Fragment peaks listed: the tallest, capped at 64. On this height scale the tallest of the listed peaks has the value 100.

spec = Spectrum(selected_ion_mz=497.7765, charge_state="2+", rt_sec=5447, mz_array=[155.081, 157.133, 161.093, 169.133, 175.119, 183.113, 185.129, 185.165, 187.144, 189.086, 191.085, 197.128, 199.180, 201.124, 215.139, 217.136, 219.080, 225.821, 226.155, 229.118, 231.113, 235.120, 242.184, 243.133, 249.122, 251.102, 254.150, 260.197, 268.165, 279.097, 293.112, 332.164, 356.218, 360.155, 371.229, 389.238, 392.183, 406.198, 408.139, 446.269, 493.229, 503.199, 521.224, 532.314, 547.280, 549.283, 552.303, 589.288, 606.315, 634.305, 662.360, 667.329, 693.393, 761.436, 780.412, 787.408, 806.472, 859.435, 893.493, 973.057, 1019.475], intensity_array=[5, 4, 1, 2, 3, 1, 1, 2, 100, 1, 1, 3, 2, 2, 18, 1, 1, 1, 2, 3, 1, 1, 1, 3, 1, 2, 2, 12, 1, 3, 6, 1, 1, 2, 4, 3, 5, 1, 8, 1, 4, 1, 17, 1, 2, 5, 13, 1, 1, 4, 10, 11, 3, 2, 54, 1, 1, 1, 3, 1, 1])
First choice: TILDYEIK
Est. probability: 99%
Modified residues: none; Elemental formula: C46H75N9O15; Calculated mass: 993.5383 Da; Precursor error: +0.2 ppm; Intensity explained: 77%; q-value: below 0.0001; Source protein: Uncharacterized protein aq_1201 (aq_1201, O67257); Position in protein: 84-91; Species: Aquifex aeolicus; Neutral mass: 993.538 Da; Residues the ladder does not order: I7-K8
Matched peaks: [(260.197, "y2 +IK"), (389.238, "y3 +E"), (552.303, "y4 +Y"), (667.329, "y5 +D"), (780.412, "y6 +L"), (893.493, "y7 +I"), (215.139, "b2 +TI"), (606.315, "b5 +LDY"), (242.184, "y2-H2O"), (371.229, "y3-H2O"), (197.128, "b2-H2O"), (187.144, "a2"), (201.124, "LD-CO internal"), (229.118, "LD internal"), (243.133, "EI internal"), (251.102, "DY-CO internal"), (279.097, "DY internal"), (293.112, "YE internal"), (392.183, "LDY internal"), (406.198, "YEI internal"), (408.139, "DYE internal"), (521.224, "LDYE internal")]

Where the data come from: The sample was obtained from Aquifex aeolicus. Shotgun proteomic profiling of the chemolithoautotrophic hyperthermophile Aquifex aeolicus grown on hydrogen, thiosulfate and CO2, to check which carbon fixation enzymes (reverse TCA cycle, putative Wood-Ljungdahl-like pathway) are produced. These two runs are duplicate total-protein extracts prepared with the S-Trap method; there is no experimental contrast. Experimental condition: strain: VF5; material: cells; medium: SME mineral medium with thiosulfate under H2/CO2; time: late exponential phase; extract: total protein extract (5% SDS), S-Trap digestion. Protease for the digest: trypsin. The mass spectrometer used was Q Exactive, with HCD as the fragmentation method.